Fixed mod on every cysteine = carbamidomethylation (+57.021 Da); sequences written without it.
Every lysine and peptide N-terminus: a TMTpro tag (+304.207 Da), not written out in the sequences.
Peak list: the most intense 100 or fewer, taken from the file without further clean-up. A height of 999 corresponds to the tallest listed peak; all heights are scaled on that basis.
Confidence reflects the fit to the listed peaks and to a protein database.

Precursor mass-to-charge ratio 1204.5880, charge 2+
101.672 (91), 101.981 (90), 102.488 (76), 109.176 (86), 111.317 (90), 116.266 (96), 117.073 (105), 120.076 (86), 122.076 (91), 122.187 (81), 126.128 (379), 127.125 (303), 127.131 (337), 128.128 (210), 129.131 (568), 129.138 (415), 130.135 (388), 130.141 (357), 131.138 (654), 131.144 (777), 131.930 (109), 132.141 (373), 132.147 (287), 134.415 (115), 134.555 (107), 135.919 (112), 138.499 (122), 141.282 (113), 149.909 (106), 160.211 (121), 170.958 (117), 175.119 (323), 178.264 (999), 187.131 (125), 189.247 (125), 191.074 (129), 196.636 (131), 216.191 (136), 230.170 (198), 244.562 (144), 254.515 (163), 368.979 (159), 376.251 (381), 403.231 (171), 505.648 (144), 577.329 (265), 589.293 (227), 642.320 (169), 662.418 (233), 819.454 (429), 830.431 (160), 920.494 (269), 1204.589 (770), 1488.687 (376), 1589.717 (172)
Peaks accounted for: 126.128: tag reporter | 127.125: tag reporter | 127.131: tag reporter | 128.128: tag reporter | 129.131: tag reporter | 129.138: tag reporter | 130.135: tag reporter | 130.141: tag reporter | 131.138: tag reporter | 131.144: tag reporter | 132.141: tag reporter | 132.147: tag reporter | 175.119: y1 | 376.251: b1 | 403.231: y3 | 577.329: b4 | 589.293: y5 | 819.454: b6 | 830.431: y7 | 920.494: b7 | 1204.589: precursor^2 | 1488.687: y14 | 1589.717: y15
Proposed sequence: ASGGLETPGSCGAELQGELDR (very likely)
Mods: only the fixed ones
Calculated monoisotopic mass: 2407.1610 Da
Mass error: +0.2 ppm
Matched intensity: 64%
Backbone bonds with an ion: 8 of 20
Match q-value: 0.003
Observed mass: 2407.161 Da

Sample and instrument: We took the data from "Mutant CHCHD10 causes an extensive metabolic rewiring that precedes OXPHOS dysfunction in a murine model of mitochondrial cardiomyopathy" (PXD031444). This sample is of Mus musculus origin. The sample: material: heart. Digest: trypsin. Spectra from Orbitrap Fusion Lumos, fragmentation method HCD.